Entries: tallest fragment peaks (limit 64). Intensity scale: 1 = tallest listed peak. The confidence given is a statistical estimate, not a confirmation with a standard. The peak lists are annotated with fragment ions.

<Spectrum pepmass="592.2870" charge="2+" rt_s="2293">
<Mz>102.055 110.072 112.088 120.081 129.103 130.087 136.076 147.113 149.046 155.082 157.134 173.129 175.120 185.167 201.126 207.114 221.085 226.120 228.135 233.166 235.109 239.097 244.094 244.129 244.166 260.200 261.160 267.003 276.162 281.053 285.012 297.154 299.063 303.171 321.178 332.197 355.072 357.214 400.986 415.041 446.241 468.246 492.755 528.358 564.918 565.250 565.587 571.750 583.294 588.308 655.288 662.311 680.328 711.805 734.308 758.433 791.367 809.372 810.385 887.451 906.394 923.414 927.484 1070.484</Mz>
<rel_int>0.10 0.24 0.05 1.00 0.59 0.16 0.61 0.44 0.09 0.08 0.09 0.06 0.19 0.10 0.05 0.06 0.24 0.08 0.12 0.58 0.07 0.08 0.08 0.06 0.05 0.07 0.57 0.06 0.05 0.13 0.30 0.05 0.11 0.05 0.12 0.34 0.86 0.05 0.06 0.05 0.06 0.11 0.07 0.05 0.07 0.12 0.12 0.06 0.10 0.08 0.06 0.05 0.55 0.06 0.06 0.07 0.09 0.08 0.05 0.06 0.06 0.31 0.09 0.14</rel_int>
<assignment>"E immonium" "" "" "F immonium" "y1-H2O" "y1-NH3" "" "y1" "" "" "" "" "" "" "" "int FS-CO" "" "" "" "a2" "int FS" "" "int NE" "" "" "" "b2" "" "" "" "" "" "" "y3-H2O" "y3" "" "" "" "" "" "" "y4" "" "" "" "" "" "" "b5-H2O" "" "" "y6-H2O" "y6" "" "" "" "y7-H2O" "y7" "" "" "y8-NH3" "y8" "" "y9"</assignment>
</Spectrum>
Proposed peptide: IFNEPDFSSK, confident, 99%
PTMs: none
Calculated mass: 1182.5557 Da
Backbone bonds with an ion: 7 of 9
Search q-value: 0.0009
Order taken from the database: P5-D6

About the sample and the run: The origin of the sample is Saccharomyces cerevisiae. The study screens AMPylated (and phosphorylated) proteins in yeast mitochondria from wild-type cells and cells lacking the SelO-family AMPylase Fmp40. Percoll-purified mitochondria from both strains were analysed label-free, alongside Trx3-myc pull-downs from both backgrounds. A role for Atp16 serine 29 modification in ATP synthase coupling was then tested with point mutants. Proteolytic enzyme: trypsin. Tandem mass spectra were obtained by HCD.